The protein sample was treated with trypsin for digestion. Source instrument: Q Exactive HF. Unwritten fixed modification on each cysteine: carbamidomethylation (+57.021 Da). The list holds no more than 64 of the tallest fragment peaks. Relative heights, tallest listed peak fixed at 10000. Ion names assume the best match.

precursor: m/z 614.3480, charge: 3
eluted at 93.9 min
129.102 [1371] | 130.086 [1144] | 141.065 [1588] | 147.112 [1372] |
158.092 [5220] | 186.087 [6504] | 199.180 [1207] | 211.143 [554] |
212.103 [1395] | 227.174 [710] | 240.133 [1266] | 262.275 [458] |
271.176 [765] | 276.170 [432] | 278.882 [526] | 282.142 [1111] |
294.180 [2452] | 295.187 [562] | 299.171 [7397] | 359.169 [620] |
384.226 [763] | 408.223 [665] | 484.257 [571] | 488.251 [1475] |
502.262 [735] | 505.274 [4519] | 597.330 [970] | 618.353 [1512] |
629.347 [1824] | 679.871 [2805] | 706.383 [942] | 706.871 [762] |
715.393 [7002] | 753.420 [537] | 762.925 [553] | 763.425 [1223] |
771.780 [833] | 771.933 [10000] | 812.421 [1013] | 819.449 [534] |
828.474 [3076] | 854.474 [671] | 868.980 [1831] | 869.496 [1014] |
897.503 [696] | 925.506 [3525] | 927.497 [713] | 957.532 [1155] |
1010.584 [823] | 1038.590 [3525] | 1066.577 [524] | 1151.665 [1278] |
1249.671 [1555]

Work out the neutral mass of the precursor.
From (m/z − 1.00728) × 3 we get 1840.022 Da.

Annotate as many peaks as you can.
147.11 y1 | 294.18 y2 | 408.22 y3 | 505.27 y4 | 618.35 y5 | 957.53 y8 | 629.35 y11^2 | 679.87 y12^2 | 715.39 y13^2 | 771.93 y14^2 | 828.47 y15^2 | 186.09 b2 | 299.17 b3 | 129.10 y1-H2O | 130.09 y1-NH3 | 276.17 y2-H2O | 488.25 y4-NH3 | 706.38 y13-H2O^2 | 706.87 y13-NH3^2 | 762.93 y14-H2O^2 | 763.43 y14-NH3^2 | 282.14 b3-NH3 | 158.09 a2 | 271.18 a3 | 199.18 int(IL-CO) | 211.14 int(PI) | 212.10 int(PN) | 227.17 int(IL) | 359.17 int(PNF)

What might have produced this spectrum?
NAILATGSRPIELPNFK - 99%

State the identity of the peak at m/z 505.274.
At m/z 505.274: y4, corresponding to the last 4 residues (PNFK), charge 1+.

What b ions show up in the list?
b2 and b3.